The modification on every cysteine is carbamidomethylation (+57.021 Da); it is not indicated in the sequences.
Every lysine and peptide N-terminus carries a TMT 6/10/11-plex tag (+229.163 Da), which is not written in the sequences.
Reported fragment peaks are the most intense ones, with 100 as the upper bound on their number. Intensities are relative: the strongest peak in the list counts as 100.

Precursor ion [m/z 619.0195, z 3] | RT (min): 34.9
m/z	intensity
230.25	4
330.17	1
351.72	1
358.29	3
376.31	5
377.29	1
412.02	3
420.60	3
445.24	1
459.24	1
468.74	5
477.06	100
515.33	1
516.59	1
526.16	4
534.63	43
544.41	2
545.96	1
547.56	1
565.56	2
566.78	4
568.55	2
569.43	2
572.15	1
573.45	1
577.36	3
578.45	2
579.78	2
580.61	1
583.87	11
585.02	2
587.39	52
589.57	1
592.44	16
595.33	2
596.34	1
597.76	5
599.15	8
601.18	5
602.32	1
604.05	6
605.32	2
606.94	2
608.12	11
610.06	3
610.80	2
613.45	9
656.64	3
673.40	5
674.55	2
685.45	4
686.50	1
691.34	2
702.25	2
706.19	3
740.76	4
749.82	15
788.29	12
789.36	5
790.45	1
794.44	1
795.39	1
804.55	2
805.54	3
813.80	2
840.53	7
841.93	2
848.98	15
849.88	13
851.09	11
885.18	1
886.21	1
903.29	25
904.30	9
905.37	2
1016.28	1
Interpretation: QSVEN(deam)DIHGLRK [confident]
PTMs: deamidation on N5 | Molecular formula: C74[13C]8H137N21[15N]2O25 | Monoisotopic mass: 1854.0365 Da | Share of listed intensity explained: 47% | Bond coverage: 8 of 11 | Protein's organism: Homo sapiens | Neutral mass: 1854.037 Da
Peak annotations:
  376.31 y1
  377.29 y1 13C
  477.06 y6++
  534.63 y7++
  544.41 b3
  577.36 b8++
  673.40 b4
  674.55 b4 13C
  685.45 y4-NH3
  686.50 y4-NH3 13C
  706.19 y10++
  749.82 y11++
  788.29 b5
  789.36 b5 13C
  903.29 b6
  904.30 b6 13C

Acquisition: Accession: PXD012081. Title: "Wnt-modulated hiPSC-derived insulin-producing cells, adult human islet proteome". The biological material was derived from Homo sapiens. Conditions of this sample: run type: fraction series; material: hiPSC-derived pancreatic endocrine cells and adult pancreatic islets (mixed in TMT pool); extract: basic pH reversed-phase peptide fraction. Protein digestion was performed with trypsin. How were the spectra acquired? On Orbitrap Fusion, using CID. The fragment scans are low resolution (about ±0.5 m/z).